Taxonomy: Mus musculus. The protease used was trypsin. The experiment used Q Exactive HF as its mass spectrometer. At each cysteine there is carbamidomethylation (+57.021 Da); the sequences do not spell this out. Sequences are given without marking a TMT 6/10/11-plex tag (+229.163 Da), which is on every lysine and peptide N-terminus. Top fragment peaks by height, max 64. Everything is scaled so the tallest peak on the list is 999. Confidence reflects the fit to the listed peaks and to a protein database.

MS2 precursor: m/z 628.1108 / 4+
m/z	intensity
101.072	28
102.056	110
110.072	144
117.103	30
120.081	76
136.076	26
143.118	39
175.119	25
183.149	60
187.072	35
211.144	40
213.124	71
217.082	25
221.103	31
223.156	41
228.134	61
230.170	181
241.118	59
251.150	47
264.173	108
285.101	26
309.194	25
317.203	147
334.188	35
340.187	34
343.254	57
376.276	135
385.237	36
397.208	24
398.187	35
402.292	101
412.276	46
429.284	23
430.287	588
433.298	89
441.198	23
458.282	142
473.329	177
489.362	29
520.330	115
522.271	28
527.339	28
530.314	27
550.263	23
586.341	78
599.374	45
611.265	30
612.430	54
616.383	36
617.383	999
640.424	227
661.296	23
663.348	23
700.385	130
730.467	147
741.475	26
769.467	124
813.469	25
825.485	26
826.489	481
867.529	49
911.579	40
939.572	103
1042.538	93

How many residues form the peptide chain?
19 residues long.

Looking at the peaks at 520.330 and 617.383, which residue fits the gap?
Gap: 97.053 | Match: proline (P) | Residue mass: 97.053

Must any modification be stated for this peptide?
Yes, it bears oxidation on M13.

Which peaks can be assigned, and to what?
376.276 y1 +K, 433.298 y2 +G, 520.330 y3 +S, 617.383 y4 +P, 309.194 y4^2, 730.467 y5 +L, 867.529 y6 +H, 317.203 b1 +S, 430.287 b2 +I, 527.339 b3 +P, 640.424 b4 +L, 769.467 b5 +E, 826.489 b6 +G, 939.572 b7 +L, 599.374 y4-H2O, 412.276 b2-H2O, 402.292 a2, 612.430 a4, 741.475 a5, 911.579 a7, 183.149 int(IP-CO), 187.072 int(EG), 211.144 int(IP), 217.082 int(SE), 223.156 int(HL-CO), 228.134 int(VQ), 251.150 int(HL), 285.101 int(M(+15.99)H), 340.187 int(PLE), 397.208 int(PLEG), 398.187 int(LM(+15.99)H), 101.072 immonium Q, 102.056 immonium E, 110.072 immonium H, 230.170 cleaved tag

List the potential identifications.
SIPLEGLVQSELM(+15.99)HLPSGK
Confidence in the match: 0.99
Could also be: nothing close

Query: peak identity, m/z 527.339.
That peak, m/z 527.339, is b3: the first 3 residues (SIP), charge 1+.

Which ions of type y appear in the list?
y1, y2, y3, y4, y5 and y6.

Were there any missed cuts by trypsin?
No missed sites.

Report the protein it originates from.
Phenylalanine--tRNA ligase alpha subunit (Farsa, Q8C0C7), residues 83 to 101 (other genes whose proteins hold it: 1).